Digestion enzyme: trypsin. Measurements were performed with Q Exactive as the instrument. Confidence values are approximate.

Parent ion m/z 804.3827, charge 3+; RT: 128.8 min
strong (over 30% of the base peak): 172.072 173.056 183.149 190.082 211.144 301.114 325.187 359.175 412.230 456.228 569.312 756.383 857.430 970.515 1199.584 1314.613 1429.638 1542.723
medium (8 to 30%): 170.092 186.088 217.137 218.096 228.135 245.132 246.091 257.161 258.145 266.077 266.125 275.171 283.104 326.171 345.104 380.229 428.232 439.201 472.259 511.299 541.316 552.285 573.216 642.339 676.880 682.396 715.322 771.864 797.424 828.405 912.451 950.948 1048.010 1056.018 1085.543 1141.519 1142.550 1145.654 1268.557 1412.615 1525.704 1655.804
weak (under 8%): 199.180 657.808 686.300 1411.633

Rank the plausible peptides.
{"DGQPLNMILDDGGDLTNMVHQK": "99%"}

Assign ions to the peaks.
y2 at 275.171; y3 at 412.230; y4 at 511.299; y5 at 642.339; y6 at 756.383; y7 at 857.430; y8 at 970.515; y9 at 1085.543; y11 at 1199.584; y12 at 1314.613; y12(2+) at 657.808; y13 at 1429.638; y13(2+) at 715.322; y14 at 1542.723; y14(2+) at 771.864; y15 at 1655.804; y15(2+) at 828.405; y17(2+) at 950.948; y19(2+) at 1056.018; b2 at 173.056; b3 at 301.114; y2-18 at 257.161; y2-17 at 258.145; y13-18 at 1411.633; y13-17 at 1412.615; y14-17 at 1525.704; b3-18 at 283.104; internal PL-28 at 183.149; internal GQ at 186.088; internal PL at 211.144; internal MI-28 at 217.137; internal NM-28 at 218.096; internal LN at 228.135; internal MI at 245.132; internal NM at 246.091; internal HQ at 266.125; internal PLN at 325.187; internal DDGG at 345.104; internal LNM at 359.175; internal PLNM at 456.228; internal LNMI at 472.259; internal PLNMI at 569.312; internal PLNMIL at 682.396

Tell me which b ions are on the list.
b2 and b3.

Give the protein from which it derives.
adenosylhomocysteinase (ahcy, A0A8C4ESD6), residues 129 to 150.

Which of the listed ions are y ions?
y2, y3, y4, y5, y6, y7, y8, y9, y11, y12, y13, y14, y15, y17 and y19.